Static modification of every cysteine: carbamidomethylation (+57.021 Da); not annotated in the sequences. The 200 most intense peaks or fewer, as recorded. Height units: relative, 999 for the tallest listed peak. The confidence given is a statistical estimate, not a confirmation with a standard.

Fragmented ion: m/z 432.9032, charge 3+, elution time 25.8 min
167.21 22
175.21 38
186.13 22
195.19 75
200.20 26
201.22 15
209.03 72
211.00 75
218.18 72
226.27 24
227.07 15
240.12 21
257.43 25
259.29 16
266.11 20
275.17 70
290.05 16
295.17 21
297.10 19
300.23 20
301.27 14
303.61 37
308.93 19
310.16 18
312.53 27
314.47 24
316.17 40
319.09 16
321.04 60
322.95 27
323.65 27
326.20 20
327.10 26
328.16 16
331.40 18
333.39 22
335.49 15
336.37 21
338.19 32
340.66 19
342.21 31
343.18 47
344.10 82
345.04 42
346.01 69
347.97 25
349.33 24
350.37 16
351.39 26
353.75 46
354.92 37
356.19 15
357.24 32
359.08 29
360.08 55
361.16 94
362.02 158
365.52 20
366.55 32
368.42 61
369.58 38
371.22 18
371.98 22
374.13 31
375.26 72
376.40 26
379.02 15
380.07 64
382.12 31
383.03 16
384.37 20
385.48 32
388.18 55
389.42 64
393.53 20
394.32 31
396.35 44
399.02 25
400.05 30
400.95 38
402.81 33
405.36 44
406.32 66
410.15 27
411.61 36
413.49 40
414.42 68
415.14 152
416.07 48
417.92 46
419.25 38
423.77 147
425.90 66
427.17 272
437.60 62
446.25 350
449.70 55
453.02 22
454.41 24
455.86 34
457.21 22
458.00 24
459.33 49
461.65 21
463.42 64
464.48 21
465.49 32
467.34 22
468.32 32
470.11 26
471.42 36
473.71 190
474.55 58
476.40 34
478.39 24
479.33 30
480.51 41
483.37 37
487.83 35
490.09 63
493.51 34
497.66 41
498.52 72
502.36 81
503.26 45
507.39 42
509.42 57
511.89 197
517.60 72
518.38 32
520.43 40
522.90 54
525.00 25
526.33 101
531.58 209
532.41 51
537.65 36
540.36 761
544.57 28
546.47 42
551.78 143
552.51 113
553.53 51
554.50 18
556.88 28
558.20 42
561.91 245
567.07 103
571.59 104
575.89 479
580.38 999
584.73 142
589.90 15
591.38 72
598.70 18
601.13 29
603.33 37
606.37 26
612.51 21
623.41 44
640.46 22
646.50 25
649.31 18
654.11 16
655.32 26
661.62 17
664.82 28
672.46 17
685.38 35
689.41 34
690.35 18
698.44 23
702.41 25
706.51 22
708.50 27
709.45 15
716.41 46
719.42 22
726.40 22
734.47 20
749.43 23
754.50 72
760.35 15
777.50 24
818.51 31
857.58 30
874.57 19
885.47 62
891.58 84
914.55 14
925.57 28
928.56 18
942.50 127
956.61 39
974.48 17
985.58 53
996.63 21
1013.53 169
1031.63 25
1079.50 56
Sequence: HGKRVQANMGAK
Match confidence: 99%
Mods: none; Monoisotopic mass: 1295.6881 Da; Explained intensity: 33%; Bonds covered: 10 of 11; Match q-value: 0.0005; From protein: methylmalonate-semialdehyde dehydrogenase (CoA acylating) (ALDH6A1, A0A6J0UXF8); Location: 278-289; Taxon: Pogona vitticeps; Measured neutral mass: 1295.688 Da; Order not shown by the fragments: K3-R4
Assigned peaks:
218.18 y2
275.17 y3
591.38 y6
719.42 y7
818.51 y8
551.78 y10^2
580.38 y11^2
777.50 b7
891.58 b8
446.25 b8^2
511.89 b9^2
1079.50 b10
540.36 b10^2
575.89 b11^2
502.36 y5-H2O
567.07 b11-H2O^2
427.17 precursor-H2O^3

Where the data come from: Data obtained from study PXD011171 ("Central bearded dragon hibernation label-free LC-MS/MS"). The sample is from Pogona vitticeps. Enzyme: trypsin. The peptides were measured on Orbitrap Fusion Lumos. MS2 resolution: low (0.5 m/z tolerance).